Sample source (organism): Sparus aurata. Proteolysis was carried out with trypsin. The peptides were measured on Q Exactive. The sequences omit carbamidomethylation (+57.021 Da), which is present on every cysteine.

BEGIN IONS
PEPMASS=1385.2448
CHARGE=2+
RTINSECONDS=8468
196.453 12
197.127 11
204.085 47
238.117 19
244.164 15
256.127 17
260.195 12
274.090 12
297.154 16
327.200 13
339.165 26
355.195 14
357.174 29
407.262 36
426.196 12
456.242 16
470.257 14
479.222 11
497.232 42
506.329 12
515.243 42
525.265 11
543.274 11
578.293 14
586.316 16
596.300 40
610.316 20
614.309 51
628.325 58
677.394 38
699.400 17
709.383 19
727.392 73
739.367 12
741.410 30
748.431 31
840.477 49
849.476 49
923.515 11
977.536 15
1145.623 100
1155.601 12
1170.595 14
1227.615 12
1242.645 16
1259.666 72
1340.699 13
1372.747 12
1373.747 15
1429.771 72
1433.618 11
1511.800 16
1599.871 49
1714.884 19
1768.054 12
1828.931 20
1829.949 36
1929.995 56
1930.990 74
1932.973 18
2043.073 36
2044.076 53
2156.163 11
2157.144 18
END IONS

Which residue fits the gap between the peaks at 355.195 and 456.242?
The peaks are 101.047 apart, matching threonine (T) with residue mass 101.048.

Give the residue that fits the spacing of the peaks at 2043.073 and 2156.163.
It works out to 113.090, which fits leucine or isoleucine (L/I) (residue mass 113.084).

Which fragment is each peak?
y2 +LK = 260.195 | y3 +F = 407.262 | y4 +V = 506.329 | y6 +GN = 677.394 | y7 +A = 748.431 | y8 +T = 849.476 | y9 +Q = 977.536 | y11 +PA = 1145.623 | y12 +N = 1259.666 | y13 +I = 1372.747 | y14 +G = 1429.771 | y16 +GI = 1599.871 | y18 +ND = 1828.931 | y19 +T = 1929.995 | y20 +I = 2043.073 | y21 +I = 2156.163 | b2 +VP = 197.127 | b4 +SA = 355.195 | b5 +T = 456.242 | b6 +S = 543.274 | b7 +A = 614.309 | b8 +I = 727.392 | b9 +I = 840.477 | b12 +TND = 1170.595 | b13 +G = 1227.615 | b14 +I = 1340.699 | y12-NH3 = 1242.645 | b6-H2O = 525.265 | b7-H2O = 596.300 | b8-H2O = 709.383 | b10-H2O = 923.515 | a4 = 327.200 | a7 = 586.316 | a8 = 699.400 | int. PSA-H2O = 238.117 | int. PSA = 256.127 | int. PAQ = 297.154 | int. PSAT = 357.174 | int. PSATSA = 515.243 | y13 M+1 = 1373.747 | y18 M+1 = 1829.949 | y19 M+1 = 1930.990 | y20 M+1 = 2044.076

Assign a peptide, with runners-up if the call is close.
VPSATSAIITNDGIGINPAQTAGNVFLK
Confidence: 99%

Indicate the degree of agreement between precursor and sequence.
Computed m/z 1385.2427, giving +1.5 ppm error.

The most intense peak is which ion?
The ion y11 gives the peak at m/z 1145.623; it corresponds to the last 11 residues (PAQTAGNVFLK), charge 1+.

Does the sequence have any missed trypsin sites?
None present.

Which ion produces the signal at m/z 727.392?
The ion at m/z 727.392 is b8, corresponding to the first 8 residues (VPSATSAI), charge 1+.